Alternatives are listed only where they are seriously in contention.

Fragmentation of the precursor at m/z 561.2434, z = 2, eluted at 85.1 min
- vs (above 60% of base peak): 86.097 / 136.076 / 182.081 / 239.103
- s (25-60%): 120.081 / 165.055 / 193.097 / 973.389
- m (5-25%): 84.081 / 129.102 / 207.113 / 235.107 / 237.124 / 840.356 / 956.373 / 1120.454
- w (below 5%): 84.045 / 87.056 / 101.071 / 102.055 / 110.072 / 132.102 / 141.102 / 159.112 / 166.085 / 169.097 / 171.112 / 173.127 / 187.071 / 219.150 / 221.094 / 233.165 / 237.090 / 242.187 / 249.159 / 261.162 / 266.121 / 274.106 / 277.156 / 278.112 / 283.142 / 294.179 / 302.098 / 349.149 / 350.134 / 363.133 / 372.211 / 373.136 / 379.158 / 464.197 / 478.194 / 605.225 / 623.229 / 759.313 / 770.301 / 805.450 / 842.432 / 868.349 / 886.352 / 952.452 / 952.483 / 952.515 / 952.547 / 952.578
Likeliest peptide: YADGESFLGY - near certain
Mods: none; Molecular formula: C52H68N10O18; Share of listed intensity explained: 62%; Backbone bonds with an ion: 6 of 9; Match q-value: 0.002; Organism: Homo sapiens; Neutral mass: 1120.472 Da; Order taken from the database: Y1-A2, G4-S6
Peak labels:
imm. E-H2O: 84.045
imm. L/I: 86.097
imm. E: 102.055
imm. F: 120.081
imm. Y: 136.076
int(LG): 171.112
y1+: 182.081
int(AD): 187.071
a2+: 207.113
y2-H2O+: 221.094
int(FL-CO): 233.165
b2+: 235.107
y2+: 239.103
int(FL): 261.162
int(DGE): 302.098
b3+: 350.134
int(ADGE): 373.136
b6-H2O+: 605.225
b6+: 623.229
b7+: 770.301

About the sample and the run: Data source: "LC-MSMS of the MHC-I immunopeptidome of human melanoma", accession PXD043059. The sample was taken from Homo sapiens. The sample: extract: MHC class I immunoprecipitated peptides. Protease: none. Which instrument? orbitrap.